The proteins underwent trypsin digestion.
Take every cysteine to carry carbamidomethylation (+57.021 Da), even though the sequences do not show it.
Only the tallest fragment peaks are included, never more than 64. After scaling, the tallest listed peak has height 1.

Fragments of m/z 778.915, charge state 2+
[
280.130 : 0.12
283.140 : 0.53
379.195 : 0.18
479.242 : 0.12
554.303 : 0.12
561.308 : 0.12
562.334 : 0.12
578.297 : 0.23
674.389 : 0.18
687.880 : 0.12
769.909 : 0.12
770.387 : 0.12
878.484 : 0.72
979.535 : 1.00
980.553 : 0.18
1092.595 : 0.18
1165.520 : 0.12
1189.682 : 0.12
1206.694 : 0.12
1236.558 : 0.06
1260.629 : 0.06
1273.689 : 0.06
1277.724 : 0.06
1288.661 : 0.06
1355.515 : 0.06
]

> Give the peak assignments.
y4 = 561.308; y5 = 674.389; y7 = 878.484; y8 = 979.535; y9 = 1092.595; y10 = 1206.694; y11 = 1277.724; y12^2 = 687.880; b3 = 280.130; b6 = 578.297; y10-17 = 1189.682; y11-17 = 1260.629; precursor-18^2 = 769.909; precursor-17^2 = 770.387; int PAN = 283.140; y8 M+1 = 980.553

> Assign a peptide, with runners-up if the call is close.
[Gln->pyro-Glu]-QAPANLTGFLWSLR
ID confidence: 99%

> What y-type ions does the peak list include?
y4, y5, y7, y8, y9, y10, y11 and y12.

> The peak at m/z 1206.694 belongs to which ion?
mz=1206.694; ion=y10; description=the last 10 residues (NLTGFLWSLR), charge 1+

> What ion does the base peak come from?
mz=979.535; ion=y8; description=the last 8 residues (TGFLWSLR), charge 1+

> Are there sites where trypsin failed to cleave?
Count: 0.